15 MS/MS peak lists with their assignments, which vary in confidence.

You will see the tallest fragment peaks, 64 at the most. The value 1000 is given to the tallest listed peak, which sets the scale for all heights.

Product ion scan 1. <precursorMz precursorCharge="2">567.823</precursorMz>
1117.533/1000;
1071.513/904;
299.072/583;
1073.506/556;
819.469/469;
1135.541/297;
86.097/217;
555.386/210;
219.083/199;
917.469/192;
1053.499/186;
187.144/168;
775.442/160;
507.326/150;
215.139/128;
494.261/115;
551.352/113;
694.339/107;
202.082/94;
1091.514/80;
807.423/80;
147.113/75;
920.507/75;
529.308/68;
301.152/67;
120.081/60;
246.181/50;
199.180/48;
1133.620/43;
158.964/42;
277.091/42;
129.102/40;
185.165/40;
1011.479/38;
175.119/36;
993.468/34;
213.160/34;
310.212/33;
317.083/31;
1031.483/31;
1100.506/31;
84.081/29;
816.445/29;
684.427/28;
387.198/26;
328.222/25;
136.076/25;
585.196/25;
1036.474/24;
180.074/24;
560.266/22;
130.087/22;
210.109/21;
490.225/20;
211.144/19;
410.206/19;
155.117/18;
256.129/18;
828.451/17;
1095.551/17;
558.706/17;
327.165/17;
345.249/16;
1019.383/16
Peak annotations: 147.11 [y1 +K], 494.26 [y4 +PYS], 694.34 [y6 +AE], 807.42 [y7 +I], 920.51 [y8 +I], 215.14 [b2 +TL], 328.22 [b3 +I], 129.10 [y1-H2O], 130.09 [y1-NH3], 310.21 [b3-H2O], 187.14 [a2], 84.08 [imm. K-NH3], 86.10 [imm. L/I], 136.08 [imm. Y]
Proposed peptides:
  TLIIAEPYSK - probable
Matched intensity: 15%
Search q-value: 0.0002

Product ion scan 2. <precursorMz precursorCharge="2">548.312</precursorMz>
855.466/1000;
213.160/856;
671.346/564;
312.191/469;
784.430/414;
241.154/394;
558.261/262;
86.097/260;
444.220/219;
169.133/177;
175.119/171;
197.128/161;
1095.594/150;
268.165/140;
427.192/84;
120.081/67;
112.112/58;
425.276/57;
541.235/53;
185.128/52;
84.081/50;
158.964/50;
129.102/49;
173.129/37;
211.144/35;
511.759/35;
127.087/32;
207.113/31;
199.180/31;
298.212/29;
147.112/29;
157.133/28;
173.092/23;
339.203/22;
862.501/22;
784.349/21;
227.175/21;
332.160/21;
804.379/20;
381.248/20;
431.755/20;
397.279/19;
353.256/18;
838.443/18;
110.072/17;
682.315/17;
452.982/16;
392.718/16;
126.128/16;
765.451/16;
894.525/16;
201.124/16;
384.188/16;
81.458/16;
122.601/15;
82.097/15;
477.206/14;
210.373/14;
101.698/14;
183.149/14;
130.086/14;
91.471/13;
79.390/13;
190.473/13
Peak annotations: none
Proposed peptides: unknown

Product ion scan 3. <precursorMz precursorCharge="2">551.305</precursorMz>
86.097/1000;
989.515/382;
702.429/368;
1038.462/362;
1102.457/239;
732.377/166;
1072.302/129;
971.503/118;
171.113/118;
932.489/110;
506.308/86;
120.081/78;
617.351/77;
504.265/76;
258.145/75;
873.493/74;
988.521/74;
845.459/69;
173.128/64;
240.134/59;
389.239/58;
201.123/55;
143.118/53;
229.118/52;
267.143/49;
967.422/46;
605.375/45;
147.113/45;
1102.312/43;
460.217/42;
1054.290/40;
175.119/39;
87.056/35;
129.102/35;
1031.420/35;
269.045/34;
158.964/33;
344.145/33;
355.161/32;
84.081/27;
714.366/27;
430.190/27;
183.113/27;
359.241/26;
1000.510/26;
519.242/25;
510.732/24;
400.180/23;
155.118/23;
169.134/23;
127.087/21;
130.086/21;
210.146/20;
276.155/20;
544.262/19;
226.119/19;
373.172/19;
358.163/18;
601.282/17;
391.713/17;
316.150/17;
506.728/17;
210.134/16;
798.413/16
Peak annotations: 175.12 [y1 +R], 873.49 [y7], 988.52 [y8 +D], 229.12 [b2 +LD], 316.15 [b3 +S], 971.50 [y8-NH3], 201.12 [a2], 86.10 [imm. L/I], 87.06 [imm. N]
Proposed peptides:
  LDSELRNVR - possible

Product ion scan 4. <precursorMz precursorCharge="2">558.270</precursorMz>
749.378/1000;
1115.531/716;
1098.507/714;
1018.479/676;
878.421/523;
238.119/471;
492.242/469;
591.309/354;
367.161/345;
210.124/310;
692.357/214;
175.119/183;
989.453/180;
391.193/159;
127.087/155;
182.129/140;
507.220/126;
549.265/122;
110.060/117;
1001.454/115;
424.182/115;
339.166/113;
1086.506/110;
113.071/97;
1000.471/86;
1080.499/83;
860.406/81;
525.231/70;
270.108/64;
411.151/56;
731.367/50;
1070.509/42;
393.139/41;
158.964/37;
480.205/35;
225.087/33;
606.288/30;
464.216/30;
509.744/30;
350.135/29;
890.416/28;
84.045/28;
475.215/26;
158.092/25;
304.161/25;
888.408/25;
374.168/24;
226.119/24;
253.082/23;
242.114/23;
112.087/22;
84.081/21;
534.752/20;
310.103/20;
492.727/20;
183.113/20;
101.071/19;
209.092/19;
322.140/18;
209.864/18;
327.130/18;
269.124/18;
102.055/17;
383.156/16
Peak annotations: none
Proposed peptides: no confident match

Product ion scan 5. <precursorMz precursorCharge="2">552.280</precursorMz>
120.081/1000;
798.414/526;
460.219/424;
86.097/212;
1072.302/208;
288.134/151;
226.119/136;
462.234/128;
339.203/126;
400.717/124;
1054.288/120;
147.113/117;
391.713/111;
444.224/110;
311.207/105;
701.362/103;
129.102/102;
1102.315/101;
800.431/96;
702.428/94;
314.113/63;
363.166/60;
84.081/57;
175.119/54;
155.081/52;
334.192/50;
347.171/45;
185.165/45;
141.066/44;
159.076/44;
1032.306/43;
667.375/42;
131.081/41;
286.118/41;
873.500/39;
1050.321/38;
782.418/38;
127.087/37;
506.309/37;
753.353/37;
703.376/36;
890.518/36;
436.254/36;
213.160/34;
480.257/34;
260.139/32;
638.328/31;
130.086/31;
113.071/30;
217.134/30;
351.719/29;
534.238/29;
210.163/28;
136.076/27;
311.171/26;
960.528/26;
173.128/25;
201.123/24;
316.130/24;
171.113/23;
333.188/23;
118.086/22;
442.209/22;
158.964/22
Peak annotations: none
Proposed peptides: no reliable match

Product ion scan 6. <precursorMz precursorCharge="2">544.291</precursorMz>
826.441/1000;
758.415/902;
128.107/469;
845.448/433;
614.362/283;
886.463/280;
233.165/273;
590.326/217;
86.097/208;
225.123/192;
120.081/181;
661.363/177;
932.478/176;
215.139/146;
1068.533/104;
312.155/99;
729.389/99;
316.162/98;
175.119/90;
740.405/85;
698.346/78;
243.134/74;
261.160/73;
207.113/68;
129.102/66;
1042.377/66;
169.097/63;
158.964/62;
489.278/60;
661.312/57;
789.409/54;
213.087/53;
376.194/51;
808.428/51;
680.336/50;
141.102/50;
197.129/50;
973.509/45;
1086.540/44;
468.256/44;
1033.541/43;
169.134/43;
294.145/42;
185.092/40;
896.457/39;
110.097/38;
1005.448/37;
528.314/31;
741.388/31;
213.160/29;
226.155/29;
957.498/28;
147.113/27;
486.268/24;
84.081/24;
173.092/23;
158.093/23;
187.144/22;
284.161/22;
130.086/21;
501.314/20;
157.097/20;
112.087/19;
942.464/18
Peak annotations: none
Proposed peptides: none found

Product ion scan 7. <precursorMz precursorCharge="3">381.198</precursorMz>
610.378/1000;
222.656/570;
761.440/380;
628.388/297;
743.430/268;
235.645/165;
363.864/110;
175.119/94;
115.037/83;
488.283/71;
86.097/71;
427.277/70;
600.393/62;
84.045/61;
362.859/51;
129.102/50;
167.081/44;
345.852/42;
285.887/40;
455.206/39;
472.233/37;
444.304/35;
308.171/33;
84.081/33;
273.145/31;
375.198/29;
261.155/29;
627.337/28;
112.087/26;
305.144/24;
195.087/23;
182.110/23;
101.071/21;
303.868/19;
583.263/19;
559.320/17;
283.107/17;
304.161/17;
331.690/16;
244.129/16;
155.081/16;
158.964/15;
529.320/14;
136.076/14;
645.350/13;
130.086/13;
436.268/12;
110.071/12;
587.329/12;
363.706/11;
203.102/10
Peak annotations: 261.16 [y2 +NK], 375.20 [y3 +N], 488.28 [y4 +L], 559.32 [y5 +A], 195.09 [b2 +GH], 308.17 [b3 +L], 455.21 [b4 +M[Oxidation]], 583.26 [b5 +Q], 129.10 [y1-H2O], 130.09 [y1-NH3], 244.13 [y2-NH3], 84.05 [imm. Q-NH3], 84.08 [imm. K-NH3], 86.10 [imm. L/I], 101.07 [imm. Q], 110.07 [imm. H]
Proposed peptides:
  GHLM[Oxidation]QALNNK - probable
Matched intensity: 13%
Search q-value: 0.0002

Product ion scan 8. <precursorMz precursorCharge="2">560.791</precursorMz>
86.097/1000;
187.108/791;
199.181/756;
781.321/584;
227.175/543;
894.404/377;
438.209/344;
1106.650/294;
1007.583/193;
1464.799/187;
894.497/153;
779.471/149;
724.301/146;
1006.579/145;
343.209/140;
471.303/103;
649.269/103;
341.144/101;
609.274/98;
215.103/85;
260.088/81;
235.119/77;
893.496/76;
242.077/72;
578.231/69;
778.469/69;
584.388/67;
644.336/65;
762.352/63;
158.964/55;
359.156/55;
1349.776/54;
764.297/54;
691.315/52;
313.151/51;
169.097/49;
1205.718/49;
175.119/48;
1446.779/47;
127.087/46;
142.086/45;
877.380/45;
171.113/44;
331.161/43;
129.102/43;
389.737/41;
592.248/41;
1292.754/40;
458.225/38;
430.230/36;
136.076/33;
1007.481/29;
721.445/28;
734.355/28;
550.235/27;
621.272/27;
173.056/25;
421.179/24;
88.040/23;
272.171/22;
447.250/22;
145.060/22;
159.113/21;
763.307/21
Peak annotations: 894.40 [y8], 1007.48 [y9 +L], 227.18 [b2 +LL], 129.10 [y1-H2O], 877.38 [y8-NH3], 199.18 [a2], 86.10 [imm. L/I]
Proposed peptides:
  LLMGM[Oxidation]PVESK - possible
  LLM[Oxidation]GMPVESK - unlikely

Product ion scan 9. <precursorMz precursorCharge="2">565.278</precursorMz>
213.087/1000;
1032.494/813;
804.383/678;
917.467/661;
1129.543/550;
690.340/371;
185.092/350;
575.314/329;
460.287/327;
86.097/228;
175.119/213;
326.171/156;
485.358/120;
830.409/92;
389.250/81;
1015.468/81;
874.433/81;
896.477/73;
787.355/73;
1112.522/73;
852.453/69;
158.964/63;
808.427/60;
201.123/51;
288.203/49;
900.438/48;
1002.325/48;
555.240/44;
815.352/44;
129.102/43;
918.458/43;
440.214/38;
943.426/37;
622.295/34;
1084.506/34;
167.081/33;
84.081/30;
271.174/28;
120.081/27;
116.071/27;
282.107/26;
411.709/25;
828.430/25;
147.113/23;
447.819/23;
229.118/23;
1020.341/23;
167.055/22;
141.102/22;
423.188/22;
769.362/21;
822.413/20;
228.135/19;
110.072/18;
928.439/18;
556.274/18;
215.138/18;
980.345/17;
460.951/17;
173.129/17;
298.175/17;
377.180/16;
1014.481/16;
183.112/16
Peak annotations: none
Proposed peptides: unidentified

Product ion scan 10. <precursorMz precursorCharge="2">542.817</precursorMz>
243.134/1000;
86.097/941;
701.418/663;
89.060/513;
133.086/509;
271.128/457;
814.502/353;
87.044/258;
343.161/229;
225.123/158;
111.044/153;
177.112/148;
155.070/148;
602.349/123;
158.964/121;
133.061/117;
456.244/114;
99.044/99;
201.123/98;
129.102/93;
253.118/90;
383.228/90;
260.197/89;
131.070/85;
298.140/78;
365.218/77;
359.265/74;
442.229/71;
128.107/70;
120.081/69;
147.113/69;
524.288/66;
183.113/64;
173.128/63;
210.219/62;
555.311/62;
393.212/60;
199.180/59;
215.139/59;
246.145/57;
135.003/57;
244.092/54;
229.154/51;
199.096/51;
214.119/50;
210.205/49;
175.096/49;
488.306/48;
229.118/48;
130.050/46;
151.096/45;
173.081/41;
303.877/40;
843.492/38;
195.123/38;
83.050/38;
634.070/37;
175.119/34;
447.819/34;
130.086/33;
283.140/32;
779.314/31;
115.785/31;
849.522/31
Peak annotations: none
Proposed peptides: unidentified

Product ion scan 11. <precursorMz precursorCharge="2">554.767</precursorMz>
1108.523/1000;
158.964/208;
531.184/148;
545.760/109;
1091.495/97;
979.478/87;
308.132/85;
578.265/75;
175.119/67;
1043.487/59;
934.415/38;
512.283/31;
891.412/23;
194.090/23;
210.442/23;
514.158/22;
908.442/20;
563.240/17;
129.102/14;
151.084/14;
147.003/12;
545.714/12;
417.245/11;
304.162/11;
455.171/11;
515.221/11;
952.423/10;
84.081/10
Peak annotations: none
Proposed peptides: not identified

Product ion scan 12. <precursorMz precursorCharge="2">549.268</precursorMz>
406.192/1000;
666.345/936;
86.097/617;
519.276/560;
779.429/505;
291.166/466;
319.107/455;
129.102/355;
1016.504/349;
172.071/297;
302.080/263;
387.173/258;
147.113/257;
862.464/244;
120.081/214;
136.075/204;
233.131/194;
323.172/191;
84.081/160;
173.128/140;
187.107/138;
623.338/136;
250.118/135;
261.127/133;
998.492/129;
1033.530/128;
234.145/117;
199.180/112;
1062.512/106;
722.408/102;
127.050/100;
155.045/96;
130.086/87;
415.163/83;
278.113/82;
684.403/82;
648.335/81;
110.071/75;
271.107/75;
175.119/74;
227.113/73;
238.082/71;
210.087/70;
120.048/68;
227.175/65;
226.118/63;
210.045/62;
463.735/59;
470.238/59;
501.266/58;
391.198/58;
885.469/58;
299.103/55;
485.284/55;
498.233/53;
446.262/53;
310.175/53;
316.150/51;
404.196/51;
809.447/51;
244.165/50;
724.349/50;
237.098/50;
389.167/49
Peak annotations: none
Proposed peptides: no peptide assigned

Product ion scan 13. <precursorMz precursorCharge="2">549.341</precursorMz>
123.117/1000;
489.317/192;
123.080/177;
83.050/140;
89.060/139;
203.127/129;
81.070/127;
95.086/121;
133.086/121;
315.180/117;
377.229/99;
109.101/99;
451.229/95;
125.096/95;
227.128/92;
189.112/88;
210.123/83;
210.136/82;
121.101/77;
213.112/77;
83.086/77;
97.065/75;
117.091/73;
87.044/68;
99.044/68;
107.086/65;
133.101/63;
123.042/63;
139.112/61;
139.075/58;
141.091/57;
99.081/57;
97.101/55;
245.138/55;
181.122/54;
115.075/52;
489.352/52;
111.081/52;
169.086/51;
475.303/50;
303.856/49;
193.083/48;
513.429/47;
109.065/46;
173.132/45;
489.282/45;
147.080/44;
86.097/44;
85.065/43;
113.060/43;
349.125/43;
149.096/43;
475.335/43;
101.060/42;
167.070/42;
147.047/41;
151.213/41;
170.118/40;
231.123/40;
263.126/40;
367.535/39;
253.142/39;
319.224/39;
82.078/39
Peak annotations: none
Proposed peptides: not identified

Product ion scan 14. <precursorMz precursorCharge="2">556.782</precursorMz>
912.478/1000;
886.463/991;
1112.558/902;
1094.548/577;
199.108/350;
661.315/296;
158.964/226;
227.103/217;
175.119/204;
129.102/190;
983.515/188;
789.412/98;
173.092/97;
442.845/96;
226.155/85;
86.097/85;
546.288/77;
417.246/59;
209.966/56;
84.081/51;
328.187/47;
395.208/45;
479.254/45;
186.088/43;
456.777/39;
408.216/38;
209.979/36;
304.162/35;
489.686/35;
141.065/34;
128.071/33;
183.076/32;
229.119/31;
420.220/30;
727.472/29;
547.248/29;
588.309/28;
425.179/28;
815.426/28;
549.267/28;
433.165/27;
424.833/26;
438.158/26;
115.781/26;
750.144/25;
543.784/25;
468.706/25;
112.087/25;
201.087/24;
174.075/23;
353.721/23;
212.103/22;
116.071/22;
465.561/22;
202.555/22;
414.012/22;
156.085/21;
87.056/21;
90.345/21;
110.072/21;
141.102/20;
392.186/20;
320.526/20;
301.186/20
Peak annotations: none
Proposed peptides: no reliable match

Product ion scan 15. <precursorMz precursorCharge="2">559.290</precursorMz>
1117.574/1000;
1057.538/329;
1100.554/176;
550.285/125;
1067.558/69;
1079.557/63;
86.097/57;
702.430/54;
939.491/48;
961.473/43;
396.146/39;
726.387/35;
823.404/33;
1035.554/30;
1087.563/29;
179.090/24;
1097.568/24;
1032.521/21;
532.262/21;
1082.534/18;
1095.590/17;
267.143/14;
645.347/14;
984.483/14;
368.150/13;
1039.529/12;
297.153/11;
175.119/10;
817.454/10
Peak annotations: none
Proposed peptides: no peptide assigned

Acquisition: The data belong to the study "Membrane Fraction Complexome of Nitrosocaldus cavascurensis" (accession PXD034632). The material is from Candidatus Nitrosocaldus cavascurensis. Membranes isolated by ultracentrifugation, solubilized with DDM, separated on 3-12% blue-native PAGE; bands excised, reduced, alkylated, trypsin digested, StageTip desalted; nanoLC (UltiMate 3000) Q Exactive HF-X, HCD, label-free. For digestion, trypsin was used. These are deconvoluted peaks, so an ion of higher charge, the precursor included, can appear at its 1+ m/z.